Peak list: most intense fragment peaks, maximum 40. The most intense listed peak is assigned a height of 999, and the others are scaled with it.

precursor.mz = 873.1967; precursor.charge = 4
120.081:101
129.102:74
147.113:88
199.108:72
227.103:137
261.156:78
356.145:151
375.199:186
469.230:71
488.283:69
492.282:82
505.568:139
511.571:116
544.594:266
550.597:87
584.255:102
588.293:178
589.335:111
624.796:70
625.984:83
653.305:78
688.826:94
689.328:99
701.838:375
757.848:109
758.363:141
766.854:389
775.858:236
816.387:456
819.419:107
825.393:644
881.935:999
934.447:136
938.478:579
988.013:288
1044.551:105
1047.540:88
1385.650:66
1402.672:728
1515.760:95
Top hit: [Gln->pyro-Glu]-QRHYASHTGGAVGASSVLLVLPEELDTETINNK (confidence 99%)
Modified residues: cyclisation to pyroglutamate on the N-terminus; Cleavages seen: 17 of 32; Protein: Serine beta-lactamase-like protein LACTB, mitochondrial (LACTB, P83111); Location: 479-511; Taxon: Homo sapiens; Neutral mass: 3488.758 Da
Labelled peaks:
y1 147.11
y2 261.16
y3 375.20
y4 488.28
y5 589.34
y7 819.42
y8 934.45
y9 1047.54
y12 1402.67
y12²⁺ 701.84
y13 1515.76
b12²⁺ 624.80
b13²⁺ 653.31
b14²⁺ 688.83
b16²⁺ 775.86
b17²⁺ 825.39
b17³⁺ 550.60
b18²⁺ 881.94
b18³⁺ 588.29
b19²⁺ 938.48
b19³⁺ 625.98
b20²⁺ 988.01
b21²⁺ 1044.55
y1-H2O 129.10
y12-NH3 1385.65
b16-H2O²⁺ 766.85
b17-H2O²⁺ 816.39
int PE-CO 199.11
int PE 227.10
int PEE 356.15
int LPEE 469.23
int PEELD 584.26
b14²⁺ 13C 689.33

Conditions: The origin of the sample is Homo sapiens. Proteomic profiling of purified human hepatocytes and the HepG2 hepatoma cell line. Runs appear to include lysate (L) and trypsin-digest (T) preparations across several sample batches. Recorded for this sample: method: Q Exactive, LC-MS/MS. Peptides were produced with trypsin as the protease. Fragmentation by HCD.